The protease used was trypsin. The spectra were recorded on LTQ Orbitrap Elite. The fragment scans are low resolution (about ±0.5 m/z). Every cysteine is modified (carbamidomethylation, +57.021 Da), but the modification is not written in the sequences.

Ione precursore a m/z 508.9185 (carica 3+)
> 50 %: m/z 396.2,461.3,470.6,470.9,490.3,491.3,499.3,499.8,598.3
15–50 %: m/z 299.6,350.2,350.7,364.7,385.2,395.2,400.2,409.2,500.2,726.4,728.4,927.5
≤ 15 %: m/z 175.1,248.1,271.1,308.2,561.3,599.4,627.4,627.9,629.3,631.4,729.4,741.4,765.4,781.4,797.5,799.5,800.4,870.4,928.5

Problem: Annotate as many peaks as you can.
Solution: 175.1 is y1, 461.3 is y4, 598.3 is y5, 726.4 is y6, 797.5 is y7, 627.4 is y11 2+, 470.6 is y12 3+, 409.2 is b3, 629.3 is b5, 728.4 is b6, 364.7 is b6 2+, 799.5 is b7, 400.2 is b7 2+, 927.5 is b8, 561.3 is b10 2+, 781.4 is b7-H2O, 299.6 is y8 3+ or y5 2+, 599.4 is y5 M+1, 729.4 is b6 M+1

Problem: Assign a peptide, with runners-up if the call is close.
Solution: DRHYGVAQHGTQR
How sure: secure

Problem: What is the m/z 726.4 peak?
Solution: At m/z 726.4: y6, corresponding to the last 6 residues (QHGTQR), charge 1+.